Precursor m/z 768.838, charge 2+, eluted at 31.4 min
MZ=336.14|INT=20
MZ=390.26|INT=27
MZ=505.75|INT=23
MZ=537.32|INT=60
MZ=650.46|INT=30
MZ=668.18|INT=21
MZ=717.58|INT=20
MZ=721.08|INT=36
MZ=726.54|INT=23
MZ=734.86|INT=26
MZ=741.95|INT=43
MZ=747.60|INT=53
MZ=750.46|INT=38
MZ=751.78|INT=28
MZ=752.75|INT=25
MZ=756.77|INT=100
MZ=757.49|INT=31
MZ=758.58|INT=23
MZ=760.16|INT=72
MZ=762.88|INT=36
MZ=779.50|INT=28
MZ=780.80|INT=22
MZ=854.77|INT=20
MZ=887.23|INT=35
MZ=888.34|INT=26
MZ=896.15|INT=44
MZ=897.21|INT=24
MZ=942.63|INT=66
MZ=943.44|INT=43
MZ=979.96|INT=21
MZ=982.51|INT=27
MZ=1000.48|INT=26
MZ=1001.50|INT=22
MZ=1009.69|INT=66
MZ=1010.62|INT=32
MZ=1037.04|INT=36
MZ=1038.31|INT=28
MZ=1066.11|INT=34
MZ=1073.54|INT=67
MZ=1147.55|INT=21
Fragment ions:
390.26,y3 +NEK
537.32,y4 +F
650.46,y5 +I
779.50,y6 +E
942.63,y7 +Y
1073.54,y8 +M
336.14,b3 +YGD
1000.48,b8
1147.55,b9 +F
982.51,b8-H2O
760.16,p-H2O++
943.44,y7 iso1
Proposed peptides:
* YGDQMYEIFNEK [almost certain]
Monoisotopic mass: 1535.6602 Da | Share of listed intensity explained: 34% | Bonds covered: 7 of 11 | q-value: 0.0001 | Neutral mass: 1535.661 Da

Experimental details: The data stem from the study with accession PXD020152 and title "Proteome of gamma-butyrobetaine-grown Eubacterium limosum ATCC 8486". The sample under study is from Eubacterium limosum. Sample details: strain: ATCC 8486; genome: CP019962.1; material: cells; treatment: gamma-butyrobetaine as growth substrate; dose: 50 mM; medium: defined anaerobic low salt medium. Peptides were produced with trypsin as the protease. Spectra from Orbitrap Fusion. Fragments were measured at unit resolution, so match them within 0.5 m/z.